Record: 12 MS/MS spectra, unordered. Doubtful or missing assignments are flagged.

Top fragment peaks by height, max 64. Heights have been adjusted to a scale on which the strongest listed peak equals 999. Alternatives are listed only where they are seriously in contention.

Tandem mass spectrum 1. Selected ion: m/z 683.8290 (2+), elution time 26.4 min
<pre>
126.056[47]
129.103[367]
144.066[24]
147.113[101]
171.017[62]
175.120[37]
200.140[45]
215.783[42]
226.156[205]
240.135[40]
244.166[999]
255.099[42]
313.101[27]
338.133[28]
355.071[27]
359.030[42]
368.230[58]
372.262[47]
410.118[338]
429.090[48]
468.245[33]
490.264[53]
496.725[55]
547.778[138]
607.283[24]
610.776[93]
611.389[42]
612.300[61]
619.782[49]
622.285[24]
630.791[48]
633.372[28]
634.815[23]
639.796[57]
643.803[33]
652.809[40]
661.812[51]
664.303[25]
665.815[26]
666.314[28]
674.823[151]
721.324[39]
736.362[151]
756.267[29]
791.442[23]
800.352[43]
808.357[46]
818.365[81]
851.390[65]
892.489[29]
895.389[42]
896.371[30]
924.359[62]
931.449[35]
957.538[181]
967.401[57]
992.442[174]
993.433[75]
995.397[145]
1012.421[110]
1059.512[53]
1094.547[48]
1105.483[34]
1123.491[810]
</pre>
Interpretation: no reliable match

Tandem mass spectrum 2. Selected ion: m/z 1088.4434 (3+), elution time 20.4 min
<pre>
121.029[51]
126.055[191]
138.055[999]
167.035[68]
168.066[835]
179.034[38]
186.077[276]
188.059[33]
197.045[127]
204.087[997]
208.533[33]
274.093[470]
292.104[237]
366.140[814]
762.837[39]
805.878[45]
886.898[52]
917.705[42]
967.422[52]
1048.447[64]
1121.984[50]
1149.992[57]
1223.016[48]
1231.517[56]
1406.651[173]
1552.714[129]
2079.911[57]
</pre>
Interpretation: none found

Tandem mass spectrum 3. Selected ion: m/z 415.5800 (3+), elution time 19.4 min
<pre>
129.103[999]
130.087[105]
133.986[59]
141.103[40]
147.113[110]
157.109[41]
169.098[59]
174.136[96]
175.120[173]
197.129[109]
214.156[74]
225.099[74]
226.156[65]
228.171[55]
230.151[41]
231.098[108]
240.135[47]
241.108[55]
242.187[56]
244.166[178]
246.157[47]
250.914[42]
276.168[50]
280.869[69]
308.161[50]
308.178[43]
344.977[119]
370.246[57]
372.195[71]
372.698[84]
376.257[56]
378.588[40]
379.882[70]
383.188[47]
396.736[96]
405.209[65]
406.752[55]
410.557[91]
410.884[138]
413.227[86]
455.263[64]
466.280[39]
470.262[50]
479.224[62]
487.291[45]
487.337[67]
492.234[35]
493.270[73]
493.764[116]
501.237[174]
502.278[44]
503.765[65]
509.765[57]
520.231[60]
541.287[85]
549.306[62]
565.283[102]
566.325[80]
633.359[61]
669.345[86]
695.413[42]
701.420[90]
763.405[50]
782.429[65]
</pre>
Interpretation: not identified

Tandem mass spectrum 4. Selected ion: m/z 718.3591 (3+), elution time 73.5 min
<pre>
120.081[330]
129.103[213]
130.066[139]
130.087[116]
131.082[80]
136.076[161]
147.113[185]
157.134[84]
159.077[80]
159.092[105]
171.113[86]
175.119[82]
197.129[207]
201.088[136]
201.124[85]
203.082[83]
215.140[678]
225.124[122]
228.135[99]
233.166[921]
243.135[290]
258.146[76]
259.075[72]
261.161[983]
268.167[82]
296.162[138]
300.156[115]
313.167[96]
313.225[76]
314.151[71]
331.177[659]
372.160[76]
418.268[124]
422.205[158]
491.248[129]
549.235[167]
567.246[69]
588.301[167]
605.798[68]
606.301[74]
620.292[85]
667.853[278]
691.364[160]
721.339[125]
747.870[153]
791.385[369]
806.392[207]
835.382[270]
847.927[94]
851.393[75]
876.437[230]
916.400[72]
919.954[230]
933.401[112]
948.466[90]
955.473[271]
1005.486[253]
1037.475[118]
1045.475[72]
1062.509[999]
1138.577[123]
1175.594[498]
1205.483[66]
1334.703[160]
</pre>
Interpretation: no peptide assigned

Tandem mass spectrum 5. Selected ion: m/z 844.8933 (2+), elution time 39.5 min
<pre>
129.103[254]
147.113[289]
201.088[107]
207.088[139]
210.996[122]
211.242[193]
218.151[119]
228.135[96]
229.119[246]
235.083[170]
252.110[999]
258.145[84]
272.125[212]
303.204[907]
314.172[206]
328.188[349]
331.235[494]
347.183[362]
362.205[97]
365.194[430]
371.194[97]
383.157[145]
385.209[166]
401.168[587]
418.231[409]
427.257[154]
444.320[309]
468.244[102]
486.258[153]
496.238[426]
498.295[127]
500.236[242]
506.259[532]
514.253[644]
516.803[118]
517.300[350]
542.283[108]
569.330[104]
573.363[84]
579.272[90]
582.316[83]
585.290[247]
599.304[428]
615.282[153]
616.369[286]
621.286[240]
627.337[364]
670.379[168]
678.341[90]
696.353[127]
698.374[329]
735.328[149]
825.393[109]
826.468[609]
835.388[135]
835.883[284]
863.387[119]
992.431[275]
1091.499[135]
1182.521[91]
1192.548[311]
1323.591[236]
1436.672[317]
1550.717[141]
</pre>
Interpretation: not identified

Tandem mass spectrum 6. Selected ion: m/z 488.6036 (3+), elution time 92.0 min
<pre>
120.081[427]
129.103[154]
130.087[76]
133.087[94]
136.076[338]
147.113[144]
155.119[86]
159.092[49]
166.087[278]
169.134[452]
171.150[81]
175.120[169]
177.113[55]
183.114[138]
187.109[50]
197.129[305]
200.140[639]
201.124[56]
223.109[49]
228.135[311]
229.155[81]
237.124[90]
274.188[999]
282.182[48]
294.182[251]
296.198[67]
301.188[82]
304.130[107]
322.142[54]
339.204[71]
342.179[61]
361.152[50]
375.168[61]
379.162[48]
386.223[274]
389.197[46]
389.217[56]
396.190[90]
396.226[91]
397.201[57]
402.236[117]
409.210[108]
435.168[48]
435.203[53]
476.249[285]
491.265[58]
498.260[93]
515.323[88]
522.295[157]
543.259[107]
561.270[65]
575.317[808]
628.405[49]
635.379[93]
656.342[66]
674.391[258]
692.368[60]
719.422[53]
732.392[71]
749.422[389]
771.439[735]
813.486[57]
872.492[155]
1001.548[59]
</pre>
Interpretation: VVTYGMANLLTGPK
ID confidence: highly likely, 85%
Alternatives: something unlisted (less likely, 15%)
From protein: Synaptic vesicle membrane protein VAT-1 homolog (VAT1, Q99536); Taxon: Homo sapiens
Peak annotations:
<pre>
120.081[427] [unknown]
129.103[154] [y1-H2O]
130.087[76] [y1-NH3]
133.087[94] [unknown]
136.076[338] [imm Y]
147.113[144] [y1]
155.119[86] [unknown]
159.092[49] [unknown]
166.087[278] [unknown]
169.134[452] [unknown]
171.150[81] [a2]
175.120[169] [unknown]
177.113[55] [unknown]
183.114[138] [unknown]
187.109[50] [unknown]
197.129[305] [unknown]
200.140[639] [unknown]
201.124[56] [unknown]
223.109[49] [unknown]
228.135[311] [unknown]
229.155[81] [unknown]
237.124[90] [unknown]
274.188[999] [unknown]
282.182[48] [b3-H2O]
294.182[251] [unknown]
296.198[67] [unknown]
301.188[82] [y3]
304.130[107] [unknown]
322.142[54] [unknown]
339.204[71] [unknown]
342.179[61] [unknown]
361.152[50] [unknown]
375.168[61] [unknown]
379.162[48] [unknown]
386.223[274] [unknown]
389.197[46] [unknown]
389.217[56] [unknown]
396.190[90] [unknown]
396.226[91] [unknown]
397.201[57] [unknown]
402.236[117] [y4]
409.210[108] [unknown]
435.168[48] [unknown]
435.203[53] [unknown]
476.249[285] [unknown]
491.265[58] [unknown]
498.260[93] [unknown]
515.323[88] [y5]
522.295[157] [unknown]
543.259[107] [unknown]
561.270[65] [unknown]
575.317[808] [unknown]
628.405[49] [y6]
635.379[93] [unknown]
656.342[66] [unknown]
674.391[258] [unknown]
692.368[60] [unknown]
719.422[53] [unknown]
732.392[71] [unknown]
749.422[389] [unknown]
771.439[735] [unknown]
813.486[57] [y8]
872.492[155] [unknown]
1001.548[59] [y10]
</pre>
Probably co-isolated: VGTSFSIPVVSDVR, 3+, precursor 488.27. Ions: y1 175.120, y2 274.188, y3 389.217, y4 476.249, y5 575.317, b7 692.368, y7 771.439

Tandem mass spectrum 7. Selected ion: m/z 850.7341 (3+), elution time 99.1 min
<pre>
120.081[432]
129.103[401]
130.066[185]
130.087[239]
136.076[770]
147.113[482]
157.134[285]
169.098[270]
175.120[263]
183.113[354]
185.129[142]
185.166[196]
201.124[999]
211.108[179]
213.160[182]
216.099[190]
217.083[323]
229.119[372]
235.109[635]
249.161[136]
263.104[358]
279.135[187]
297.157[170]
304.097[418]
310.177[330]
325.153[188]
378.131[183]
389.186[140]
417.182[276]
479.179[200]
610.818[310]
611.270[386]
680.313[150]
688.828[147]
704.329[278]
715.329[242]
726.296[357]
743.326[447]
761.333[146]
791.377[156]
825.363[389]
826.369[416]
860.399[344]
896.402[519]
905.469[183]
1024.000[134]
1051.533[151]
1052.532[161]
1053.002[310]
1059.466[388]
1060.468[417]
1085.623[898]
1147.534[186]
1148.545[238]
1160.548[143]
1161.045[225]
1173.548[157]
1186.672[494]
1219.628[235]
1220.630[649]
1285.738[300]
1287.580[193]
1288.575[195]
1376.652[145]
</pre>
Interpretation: unidentified

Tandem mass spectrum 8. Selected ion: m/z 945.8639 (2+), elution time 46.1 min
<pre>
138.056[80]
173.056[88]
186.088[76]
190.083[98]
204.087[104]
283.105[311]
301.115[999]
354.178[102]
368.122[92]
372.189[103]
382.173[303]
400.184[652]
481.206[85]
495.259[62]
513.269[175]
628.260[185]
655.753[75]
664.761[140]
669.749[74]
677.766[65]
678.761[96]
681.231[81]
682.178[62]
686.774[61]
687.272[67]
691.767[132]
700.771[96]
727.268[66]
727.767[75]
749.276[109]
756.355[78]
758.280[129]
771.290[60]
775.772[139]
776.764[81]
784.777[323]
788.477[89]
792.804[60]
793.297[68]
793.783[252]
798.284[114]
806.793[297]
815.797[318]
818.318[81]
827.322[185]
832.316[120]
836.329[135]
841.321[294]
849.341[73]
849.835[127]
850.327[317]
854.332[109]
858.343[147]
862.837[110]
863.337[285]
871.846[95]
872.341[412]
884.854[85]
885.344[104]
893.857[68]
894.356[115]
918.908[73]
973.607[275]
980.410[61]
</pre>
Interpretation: no confident match

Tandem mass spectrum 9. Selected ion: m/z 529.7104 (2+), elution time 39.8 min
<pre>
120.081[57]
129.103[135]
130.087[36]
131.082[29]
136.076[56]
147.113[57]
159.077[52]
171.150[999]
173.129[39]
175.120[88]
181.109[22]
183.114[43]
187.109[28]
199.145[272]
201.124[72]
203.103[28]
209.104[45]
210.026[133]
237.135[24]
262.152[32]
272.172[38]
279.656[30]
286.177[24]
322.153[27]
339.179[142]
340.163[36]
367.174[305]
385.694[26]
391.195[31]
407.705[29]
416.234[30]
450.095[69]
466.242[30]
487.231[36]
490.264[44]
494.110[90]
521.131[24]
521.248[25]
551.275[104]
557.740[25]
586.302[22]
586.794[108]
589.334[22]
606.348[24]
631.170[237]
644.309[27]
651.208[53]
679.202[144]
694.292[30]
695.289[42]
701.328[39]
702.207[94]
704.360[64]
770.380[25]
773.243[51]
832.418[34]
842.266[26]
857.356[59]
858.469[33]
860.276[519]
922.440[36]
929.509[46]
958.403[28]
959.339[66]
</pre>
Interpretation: unassigned

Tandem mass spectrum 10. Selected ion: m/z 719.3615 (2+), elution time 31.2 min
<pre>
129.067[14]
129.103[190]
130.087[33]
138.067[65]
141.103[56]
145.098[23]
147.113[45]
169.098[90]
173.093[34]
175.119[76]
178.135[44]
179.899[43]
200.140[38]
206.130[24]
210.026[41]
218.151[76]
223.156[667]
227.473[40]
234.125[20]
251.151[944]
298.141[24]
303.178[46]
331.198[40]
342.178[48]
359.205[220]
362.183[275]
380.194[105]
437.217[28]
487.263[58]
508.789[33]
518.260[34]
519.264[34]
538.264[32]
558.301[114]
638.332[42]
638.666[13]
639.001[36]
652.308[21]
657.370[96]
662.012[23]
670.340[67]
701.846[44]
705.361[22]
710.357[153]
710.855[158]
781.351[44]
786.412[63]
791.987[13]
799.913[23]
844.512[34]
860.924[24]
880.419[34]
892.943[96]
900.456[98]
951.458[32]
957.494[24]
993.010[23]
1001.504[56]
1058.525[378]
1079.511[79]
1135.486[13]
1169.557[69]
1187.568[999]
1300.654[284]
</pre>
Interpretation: HLEGTNEVAQPSR
ID confidence: almost certain, 99%
From protein: E3 ubiquitin-protein ligase Topors (TOPORS, Q9NS56); Taxon: Homo sapiens
Peak annotations:
<pre>
129.067[14] [unknown]
129.103[190] [unknown]
130.087[33] [unknown]
138.067[65] [unknown]
141.103[56] [unknown]
145.098[23] [unknown]
147.113[45] [unknown]
169.098[90] [unknown]
173.093[34] [unknown]
175.119[76] [y1]
178.135[44] [unknown]
179.899[43] [unknown]
200.140[38] [unknown]
206.130[24] [unknown]
210.026[41] [unknown]
218.151[76] [unknown]
223.156[667] [a2]
227.473[40] [unknown]
234.125[20] [unknown]
251.151[944] [b2]
298.141[24] [unknown]
303.178[46] [unknown]
331.198[40] [unknown]
342.178[48] [y3-NH3]
359.205[220] [y3]
362.183[275] [b3-H2O]
380.194[105] [b3]
437.217[28] [b4]
487.263[58] [y4]
508.789[33] [unknown]
518.260[34] [unknown]
519.264[34] [unknown]
538.264[32] [b5]
558.301[114] [y5]
638.332[42] [unknown]
638.666[13] [unknown]
639.001[36] [unknown]
652.308[21] [b6]
657.370[96] [y6]
662.012[23] [unknown]
670.340[67] [unknown]
701.846[44] [unknown]
705.361[22] [unknown]
710.357[153] [parent-H2O(2+)]
710.855[158] [parent-H2O(2+) isotope]
781.351[44] [b7]
786.412[63] [y7]
791.987[13] [unknown]
799.913[23] [unknown]
844.512[34] [unknown]
860.924[24] [unknown]
880.419[34] [b8]
892.943[96] [unknown]
900.456[98] [y8]
951.458[32] [b9]
957.494[24] [unknown]
993.010[23] [unknown]
1001.504[56] [y9]
1058.525[378] [y10]
1079.511[79] [b10]
1135.486[13] [unknown]
1169.557[69] [y11-H2O]
1187.568[999] [y11]
1300.654[284] [y12]
</pre>

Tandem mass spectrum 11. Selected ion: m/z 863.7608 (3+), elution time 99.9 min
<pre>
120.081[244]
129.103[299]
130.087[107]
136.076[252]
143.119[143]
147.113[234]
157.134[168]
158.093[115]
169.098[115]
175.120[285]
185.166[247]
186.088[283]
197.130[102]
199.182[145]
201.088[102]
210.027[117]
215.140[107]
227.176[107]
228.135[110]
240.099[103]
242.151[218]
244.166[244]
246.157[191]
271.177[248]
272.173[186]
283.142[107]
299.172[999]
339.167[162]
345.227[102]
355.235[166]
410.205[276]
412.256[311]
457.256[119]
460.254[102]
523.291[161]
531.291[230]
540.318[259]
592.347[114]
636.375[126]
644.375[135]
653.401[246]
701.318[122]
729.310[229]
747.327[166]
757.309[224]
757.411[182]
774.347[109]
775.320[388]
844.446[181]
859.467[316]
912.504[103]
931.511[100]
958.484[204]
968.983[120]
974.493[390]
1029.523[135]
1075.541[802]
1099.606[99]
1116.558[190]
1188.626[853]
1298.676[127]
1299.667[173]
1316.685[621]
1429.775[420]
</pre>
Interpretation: QQVALLMQMTAEESANSPVDTTPK
ID confidence: highly likely, 90%
From protein: Ankyrin repeat domain-containing protein 11 (ANKRD11, Q6UB99); Taxon: Homo sapiens
Peak annotations:
<pre>
120.081[244] [unknown]
129.103[299] [y1-H2O]
130.087[107] [y1-NH3]
136.076[252] [unknown]
143.119[143] [unknown]
147.113[234] [y1]
157.134[168] [unknown]
158.093[115] [unknown]
169.098[115] [unknown]
175.120[285] [unknown]
185.166[247] [unknown]
186.088[283] [unknown]
197.130[102] [unknown]
199.182[145] [unknown]
201.088[102] [unknown]
210.027[117] [unknown]
215.140[107] [unknown]
227.176[107] [unknown]
228.135[110] [unknown]
240.099[103] [b2-NH3]
242.151[218] [unknown]
244.166[244] [y2]
246.157[191] [unknown]
271.177[248] [unknown]
272.173[186] [unknown]
283.142[107] [unknown]
299.172[999] [QVA internal]
339.167[162] [b3-NH3]
345.227[102] [unknown]
355.235[166] [unknown]
410.205[276] [b4-NH3]
412.256[311] [QVAL internal]
457.256[119] [unknown]
460.254[102] [unknown]
523.291[161] [b5-NH3]
531.291[230] [unknown]
540.318[259] [b5]
592.347[114] [unknown]
636.375[126] [b6-NH3]
644.375[135] [unknown]
653.401[246] [b6]
701.318[122] [unknown]
729.310[229] [unknown]
747.327[166] [unknown]
757.309[224] [unknown]
757.411[182] [y7]
774.347[109] [unknown]
775.320[388] [unknown]
844.446[181] [y8]
859.467[316] [unknown]
912.504[103] [b8]
931.511[100] [unknown]
958.484[204] [y9]
968.983[120] [unknown]
974.493[390] [unknown]
1029.523[135] [y10]
1075.541[802] [unknown]
1099.606[99] [unknown]
1116.558[190] [y11]
1188.626[853] [unknown]
1298.676[127] [unknown]
1299.667[173] [unknown]
1316.685[621] [unknown]
1429.775[420] [unknown]
</pre>

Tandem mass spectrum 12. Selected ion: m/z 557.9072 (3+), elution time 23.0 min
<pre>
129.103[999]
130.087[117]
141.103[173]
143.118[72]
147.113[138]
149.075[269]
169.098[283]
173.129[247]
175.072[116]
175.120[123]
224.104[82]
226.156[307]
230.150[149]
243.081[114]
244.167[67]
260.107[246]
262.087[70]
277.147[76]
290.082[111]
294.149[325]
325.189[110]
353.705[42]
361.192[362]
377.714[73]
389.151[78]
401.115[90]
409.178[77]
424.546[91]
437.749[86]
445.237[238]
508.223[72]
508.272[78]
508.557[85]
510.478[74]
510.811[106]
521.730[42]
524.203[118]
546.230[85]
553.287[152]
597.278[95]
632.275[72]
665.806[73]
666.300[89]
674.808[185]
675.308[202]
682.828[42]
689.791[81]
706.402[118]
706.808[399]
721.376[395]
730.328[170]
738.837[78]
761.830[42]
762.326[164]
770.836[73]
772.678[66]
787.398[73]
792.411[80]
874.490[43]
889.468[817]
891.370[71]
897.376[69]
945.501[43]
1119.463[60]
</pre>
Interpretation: MQC(+57.02)EVKDEKDDM(+15.99)K
ID confidence: almost certain, 99%
From protein: Protein LLP homolog (LLPH, Q9BRT6); Taxon: Homo sapiens
Peak annotations:
<pre>
129.103[999] [y1-H2O]
130.087[117] [y1-NH3]
141.103[173] [unknown]
143.118[72] [unknown]
147.113[138] [y1]
149.075[269] [unknown]
169.098[283] [unknown]
173.129[247] [unknown]
175.072[116] [unknown]
175.120[123] [unknown]
224.104[82] [unknown]
226.156[307] [unknown]
230.150[149] [y2-CH4SO]
243.081[114] [b2-NH3]
244.167[67] [unknown]
260.107[246] [b2]
262.087[70] [unknown]
277.147[76] [unknown]
290.082[111] [unknown]
294.149[325] [y2]
325.189[110] [unknown]
353.705[42] [unknown]
361.192[362] [unknown]
377.714[73] [unknown]
389.151[78] [C(+57.02)EV internal]
401.115[90] [unknown]
409.178[77] [y3]
424.546[91] [unknown]
437.749[86] [unknown]
445.237[238] [unknown]
508.223[72] [unknown]
508.272[78] [unknown]
508.557[85] [unknown]
510.478[74] [unknown]
510.811[106] [unknown]
521.730[42] [unknown]
524.203[118] [y4]
546.230[85] [unknown]
553.287[152] [unknown]
597.278[95] [unknown]
632.275[72] [b10(2+)]
665.806[73] [unknown]
666.300[89] [unknown]
674.808[185] [y11-CH4SO(2+)]
675.308[202] [y11-CH4SO(2+) isotope]
682.828[42] [unknown]
689.791[81] [b11(2+)]
706.402[118] [unknown]
706.808[399] [y11(2+)]
721.376[395] [unknown]
730.328[170] [unknown]
738.837[78] [y12-CH4SO(2+)]
761.830[42] [y12-H2O(2+)]
762.326[164] [y12-NH3(2+)]
770.836[73] [y12(2+)]
772.678[66] [unknown]
787.398[73] [unknown]
792.411[80] [unknown]
874.490[43] [unknown]
889.468[817] [unknown]
891.370[71] [b7]
897.376[69] [unknown]
945.501[43] [unknown]
1119.463[60] [unknown]
</pre>

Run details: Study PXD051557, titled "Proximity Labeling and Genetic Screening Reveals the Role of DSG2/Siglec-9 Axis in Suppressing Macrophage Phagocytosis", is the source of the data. The sample was prepared from Homo sapiens. Sample details: strain: A375 melanoma cell line; material: cells; extract: streptavidin enrichment of biotinylated proteins. The enzyme used for digestion was trypsin. MS instrument: Q Exactive | fragmentation: HCD.